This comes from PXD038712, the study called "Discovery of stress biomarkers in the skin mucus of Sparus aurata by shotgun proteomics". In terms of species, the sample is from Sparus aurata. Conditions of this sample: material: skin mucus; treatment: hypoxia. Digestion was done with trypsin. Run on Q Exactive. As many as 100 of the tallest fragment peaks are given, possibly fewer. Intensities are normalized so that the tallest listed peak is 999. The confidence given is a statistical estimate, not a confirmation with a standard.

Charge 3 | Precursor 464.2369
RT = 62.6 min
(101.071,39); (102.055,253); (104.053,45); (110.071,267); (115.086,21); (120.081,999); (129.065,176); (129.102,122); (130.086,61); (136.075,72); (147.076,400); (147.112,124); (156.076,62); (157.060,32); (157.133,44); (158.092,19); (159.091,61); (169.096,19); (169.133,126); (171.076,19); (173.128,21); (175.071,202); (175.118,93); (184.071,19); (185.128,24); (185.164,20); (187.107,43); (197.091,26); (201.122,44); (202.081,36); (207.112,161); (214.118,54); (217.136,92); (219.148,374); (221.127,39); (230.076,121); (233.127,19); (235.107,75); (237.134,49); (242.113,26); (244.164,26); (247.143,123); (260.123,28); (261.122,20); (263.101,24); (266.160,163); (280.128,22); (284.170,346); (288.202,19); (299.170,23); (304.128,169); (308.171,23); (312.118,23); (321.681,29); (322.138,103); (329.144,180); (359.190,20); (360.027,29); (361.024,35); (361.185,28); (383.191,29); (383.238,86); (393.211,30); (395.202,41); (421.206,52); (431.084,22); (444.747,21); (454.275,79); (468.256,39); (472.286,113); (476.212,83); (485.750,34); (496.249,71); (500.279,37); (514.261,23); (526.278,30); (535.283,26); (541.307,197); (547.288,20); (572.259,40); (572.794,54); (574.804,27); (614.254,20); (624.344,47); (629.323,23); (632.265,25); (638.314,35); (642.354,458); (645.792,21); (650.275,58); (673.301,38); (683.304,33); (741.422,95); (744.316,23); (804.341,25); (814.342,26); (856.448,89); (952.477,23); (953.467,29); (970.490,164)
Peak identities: 110.07 (Imm-H), 120.08 (Imm-F), 129.10 (y1-H2O), 130.09 (y1-NH3), 147.08 (a2), 147.11 (y1), 157.06 (b2-H2O), 173.13 (int(VT-CO)), 175.07 (b2), 201.12 (int(VT)), 202.08 (int(ND-CO)), 207.11 (int(SF-CO)), 214.12 (int(VN)), 219.15 (int(FV-CO)), 230.08 (int(ND)), 235.11 (int(SF)), 237.13 (int(VH)), 242.11 (int(TSA-H2O)), 247.14 (int(FV)), 260.12 (int(TSA)), 266.16 (y2-H2O), 284.17 (y2), 304.13 (b3-H2O), 308.17 (int(AVH)), 321.68 (y6++), 322.14 (b3), 329.14 (int(VND)), 359.19 (int(VTSA)), 361.19 (int(FVN)), 383.24 (y3), 393.21 (a4), 395.20 (int(SAVH)), 421.21 (b4), 454.28 (y4), 476.21 (int(FVND)), 485.75 (y9++), 526.28 (y10-H2O++), 535.28 (y10++), 541.31 (y5), 624.34 (y6-H2O), 632.27 (b6-H2O), 642.35 (y6), 650.28 (b6), 741.42 (y7), 856.45 (y8), 952.48 (y9-H2O), 953.47 (y9-NH3), 970.49 (y9)
Top hit: SSFVNDVTSAVHK
Assignment confidence: 0.99
Theoretical neutral mass: 1389.6888 Da
Precursor error: +0.0 ppm
Intensity explained: 72%
Bonds covered: 11 of 12
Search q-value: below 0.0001
Species: Sparus aurata